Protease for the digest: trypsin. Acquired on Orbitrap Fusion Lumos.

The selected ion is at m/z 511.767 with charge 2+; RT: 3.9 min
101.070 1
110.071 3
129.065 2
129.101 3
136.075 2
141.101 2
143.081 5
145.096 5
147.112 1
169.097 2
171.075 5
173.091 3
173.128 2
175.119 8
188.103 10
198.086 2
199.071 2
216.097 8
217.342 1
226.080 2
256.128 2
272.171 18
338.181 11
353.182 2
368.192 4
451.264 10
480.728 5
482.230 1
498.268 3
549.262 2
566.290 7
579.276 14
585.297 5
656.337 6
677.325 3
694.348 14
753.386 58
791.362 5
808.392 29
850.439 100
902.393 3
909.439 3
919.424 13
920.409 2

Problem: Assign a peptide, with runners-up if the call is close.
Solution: TAPPASPEPR - 99%

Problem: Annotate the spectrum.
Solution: 175.119 [y1+] | 272.171 [y2+] | 498.268 [y4+] | 585.297 [y5+] | 656.337 [y6+] | 753.386 [y7+] | 850.439 [y8+] | 173.091 [b2+] | 368.192 [y7-H2O++] | 145.096 [a2+] | 141.101 [internal AP-CO] | 169.097 [internal AP] | 256.128 [internal PAS] | 353.182 [internal PPAS] | 579.276 [internal PPASPE]

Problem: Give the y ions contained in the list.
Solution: y1, y2, y4, y5, y6, y7 and y8.

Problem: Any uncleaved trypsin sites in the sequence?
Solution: Zero.

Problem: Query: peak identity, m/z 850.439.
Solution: m/z 850.439, ion y8+, the last 8 residues (PPASPEPR), charge 1+.

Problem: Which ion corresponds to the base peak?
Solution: m/z 850.439: y8+, the last 8 residues (PPASPEPR), charge 1+.